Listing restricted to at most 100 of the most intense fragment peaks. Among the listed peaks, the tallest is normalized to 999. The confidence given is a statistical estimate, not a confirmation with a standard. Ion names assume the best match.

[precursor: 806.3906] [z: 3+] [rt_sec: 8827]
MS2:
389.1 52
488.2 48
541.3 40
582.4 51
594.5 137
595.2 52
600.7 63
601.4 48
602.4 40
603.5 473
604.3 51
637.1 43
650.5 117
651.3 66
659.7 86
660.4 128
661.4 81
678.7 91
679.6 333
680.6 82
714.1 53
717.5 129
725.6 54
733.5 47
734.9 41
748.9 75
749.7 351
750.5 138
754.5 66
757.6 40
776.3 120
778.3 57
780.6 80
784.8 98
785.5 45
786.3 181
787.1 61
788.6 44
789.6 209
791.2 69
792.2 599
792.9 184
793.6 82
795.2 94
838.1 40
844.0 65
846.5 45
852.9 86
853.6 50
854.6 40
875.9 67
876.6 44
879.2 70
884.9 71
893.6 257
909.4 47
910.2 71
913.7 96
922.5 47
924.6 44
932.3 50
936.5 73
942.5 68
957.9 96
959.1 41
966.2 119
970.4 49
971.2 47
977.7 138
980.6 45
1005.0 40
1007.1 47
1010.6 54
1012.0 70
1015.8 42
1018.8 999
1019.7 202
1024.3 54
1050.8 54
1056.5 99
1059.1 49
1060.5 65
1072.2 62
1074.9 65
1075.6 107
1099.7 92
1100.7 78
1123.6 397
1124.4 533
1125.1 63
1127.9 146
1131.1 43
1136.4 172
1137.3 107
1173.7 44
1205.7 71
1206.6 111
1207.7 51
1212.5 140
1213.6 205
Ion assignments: 650.5 is y5 | 749.7 is y6 | 1205.7 is y10 | 603.5 is y10^2 | 601.4 is b5 | 1099.7 is b9 | 784.8 is b13^2 | 1056.5 is b18^2 | 1136.4 is b19^2 | 750.5 is y6 iso1 | 1100.7 is b9 iso1
Leading candidate: (+43.01)-VDMVLIQQEIPEETVDEVC(+57.02)K (uncertain)
Measured neutral mass: 2416.150 Da

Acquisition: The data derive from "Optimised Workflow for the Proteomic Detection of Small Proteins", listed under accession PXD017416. The material is from Bacillus subtilis subsp. subtilis str. 168. Sample details: strain: 168 trp+; material: cells; extract: Lys-C digest; method: LTQ Orbitrap Elite, CID. The technique used to fragment the peptides was CID. Fragment masses are of low resolution, good to about 0.5 m/z.